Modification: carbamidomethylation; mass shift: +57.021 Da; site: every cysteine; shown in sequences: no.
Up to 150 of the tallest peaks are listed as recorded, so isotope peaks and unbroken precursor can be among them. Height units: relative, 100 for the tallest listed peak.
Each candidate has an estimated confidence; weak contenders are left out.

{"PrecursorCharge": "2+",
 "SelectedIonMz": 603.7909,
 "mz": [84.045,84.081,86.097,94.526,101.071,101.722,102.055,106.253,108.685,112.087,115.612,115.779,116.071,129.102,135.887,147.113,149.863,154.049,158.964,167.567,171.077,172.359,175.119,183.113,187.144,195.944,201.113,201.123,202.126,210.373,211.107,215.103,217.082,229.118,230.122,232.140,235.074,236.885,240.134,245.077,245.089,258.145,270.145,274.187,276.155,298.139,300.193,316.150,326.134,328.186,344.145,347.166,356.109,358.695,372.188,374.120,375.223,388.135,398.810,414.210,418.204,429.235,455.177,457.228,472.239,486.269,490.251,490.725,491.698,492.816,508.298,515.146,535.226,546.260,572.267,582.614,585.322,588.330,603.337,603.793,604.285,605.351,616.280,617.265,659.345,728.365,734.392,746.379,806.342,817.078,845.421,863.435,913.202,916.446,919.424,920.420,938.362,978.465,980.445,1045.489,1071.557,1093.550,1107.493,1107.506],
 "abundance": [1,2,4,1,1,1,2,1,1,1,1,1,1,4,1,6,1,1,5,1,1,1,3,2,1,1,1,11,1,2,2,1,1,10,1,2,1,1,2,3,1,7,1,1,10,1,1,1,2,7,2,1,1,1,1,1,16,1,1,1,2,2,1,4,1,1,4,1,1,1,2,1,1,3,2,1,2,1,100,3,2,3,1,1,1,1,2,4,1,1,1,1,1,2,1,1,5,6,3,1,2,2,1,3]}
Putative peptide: EVDEEPPHVR
Chance of being right: 0.99
Chemical formula: C51H79N15O19 | Calculated mass: 1205.5677 Da | Error: -0.3 ppm | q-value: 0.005 | Neutral mass: 1205.567 Da
Peaks accounted for: 84.045 E-H2O immonium, 102.055 a_1, 112.087 R-NH3 immonium, 175.119 y_1, 201.123 a_2, 202.126 a_2 isotope, 211.107 b_2-H2O, 229.118 b_2, 230.122 b_2 isotope, 274.187 y_2, 316.150 a_3, 326.134 b_3-H2O, 344.145 b_3, 356.109 internal DEE-H2O, 358.695 y_6-H2O^2+, 374.120 internal DEE, 455.177 b_4-H2O, 508.298 y_4, 588.330 y_5-NH3, 603.793 p^2+, 604.285 p^2+ isotope, 734.392 y_6, 845.421 y_7-H2O, 863.435 y_7, 978.465 y_8

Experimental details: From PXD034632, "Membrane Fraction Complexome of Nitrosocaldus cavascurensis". Sample source (organism): Candidatus Nitrosocaldus cavascurensis. Proteolysis was carried out with trypsin. For these measurements the instrument was Q Exactive HF. Where isotope peaks gave a fragment's charge, it was converted to its singly charged m/z.